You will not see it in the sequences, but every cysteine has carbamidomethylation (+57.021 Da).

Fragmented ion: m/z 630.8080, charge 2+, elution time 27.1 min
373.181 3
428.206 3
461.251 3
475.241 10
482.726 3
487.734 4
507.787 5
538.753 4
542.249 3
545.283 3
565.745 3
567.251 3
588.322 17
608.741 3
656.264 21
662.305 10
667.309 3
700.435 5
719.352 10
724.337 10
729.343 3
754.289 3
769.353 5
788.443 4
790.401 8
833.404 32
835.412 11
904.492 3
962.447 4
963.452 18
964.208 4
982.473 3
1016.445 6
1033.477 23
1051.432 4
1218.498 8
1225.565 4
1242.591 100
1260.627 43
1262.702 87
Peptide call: QVAENMLWGGR
Certainty: 99%
PTMs: none; Formula: C54H85N17O16S; Error: -5.3 ppm; Intensity explained: 27%; Bonds covered: 6 of 10; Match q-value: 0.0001; Protein: argininosuccinate lyase (PDIGIT_LOCUS1468, A0A9W4U2X5); Protein positions: 6-16; Taxon: Periconia digitata; Neutral mass: 1259.601 Da; Order not fixed by the main ion series: Q1-V2, W8-R11
Peak identities: 428.206 (b4), 475.241 (y4), 542.249 (b5), 588.322 (y5), 656.264 (b6-NH3), 719.352 (y6), 769.353 (b7-NH3), 833.404 (y7), 962.447 (y8), 1016.445 (y9-NH3), 1033.477 (y9)

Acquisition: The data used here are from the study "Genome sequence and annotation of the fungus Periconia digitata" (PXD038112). Source organism: Periconia digitata. The sample: strain: Y3 (CNCM I-4278); material: mycelium. Cleavage enzyme: trypsin. For these measurements the instrument was timsTOF Pro.